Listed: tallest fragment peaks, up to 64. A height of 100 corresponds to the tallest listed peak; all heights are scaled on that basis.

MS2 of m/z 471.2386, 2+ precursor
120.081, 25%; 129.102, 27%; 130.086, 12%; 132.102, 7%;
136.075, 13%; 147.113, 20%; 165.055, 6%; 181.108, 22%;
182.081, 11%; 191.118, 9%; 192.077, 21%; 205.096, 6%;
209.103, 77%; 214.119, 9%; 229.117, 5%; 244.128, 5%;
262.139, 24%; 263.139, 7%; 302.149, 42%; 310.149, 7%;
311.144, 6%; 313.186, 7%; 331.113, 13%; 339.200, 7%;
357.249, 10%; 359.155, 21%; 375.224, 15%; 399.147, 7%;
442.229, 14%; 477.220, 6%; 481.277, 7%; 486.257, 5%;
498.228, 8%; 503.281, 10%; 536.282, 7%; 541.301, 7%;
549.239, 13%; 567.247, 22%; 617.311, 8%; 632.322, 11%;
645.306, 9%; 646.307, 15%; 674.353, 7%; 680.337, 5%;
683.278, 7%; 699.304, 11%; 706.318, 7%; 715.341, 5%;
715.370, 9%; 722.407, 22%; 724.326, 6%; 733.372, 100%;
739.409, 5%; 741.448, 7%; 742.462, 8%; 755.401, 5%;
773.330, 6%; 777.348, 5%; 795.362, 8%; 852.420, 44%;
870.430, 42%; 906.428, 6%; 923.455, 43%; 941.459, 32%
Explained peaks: 733.37 -> y6; 209.10 -> b2; 852.42 -> y7-H2O; 870.43 -> y7; 129.10 -> y1-H2O; 262.14 -> y2; 567.25 -> b5; 181.11 -> a2; 359.16 -> int(TEQ); 147.11 -> y1; 375.22 -> y3; 549.24 -> b5-H2O; 130.09 -> y1-NH3; 632.32 -> y5; 503.28 -> y4; 795.36 -> b7; 310.15 -> b3; 680.34 -> b6; 777.35 -> b7-H2O; 229.12 -> int(ID); 486.26 -> y4-NH3; 244.13 -> y2-H2O
Candidate peptides: {"AHTEQIDK": 0.99}
Mods: none
Molecular formula: C39H64N12O15
Monoisotopic mass: 940.4614 Da
Precursor mass error: +1.3 ppm
Share of listed intensity explained: 52%
Bond coverage: 7 of 7
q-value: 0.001
From protein: Ribosome-recycling factor (frr, A0A0V8RT27)
Protein positions: 166-173
Organism: Schaalia odontolytica
Neutral mass: 940.463 Da

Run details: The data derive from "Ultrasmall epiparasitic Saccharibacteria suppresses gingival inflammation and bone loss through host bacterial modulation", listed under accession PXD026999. Sample origin: Schaalia odontolytica. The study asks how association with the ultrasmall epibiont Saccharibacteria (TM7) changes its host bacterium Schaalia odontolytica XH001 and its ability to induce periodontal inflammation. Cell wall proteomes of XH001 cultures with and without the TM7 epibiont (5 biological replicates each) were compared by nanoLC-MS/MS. Sample details: material: cell wall; medium: brain heart infusion (BHI) broth; time: 24 h growth; extract: mutanolysin-released cell wall proteins. Digestion was done with trypsin. Acquisition was done on Orbitrap Fusion.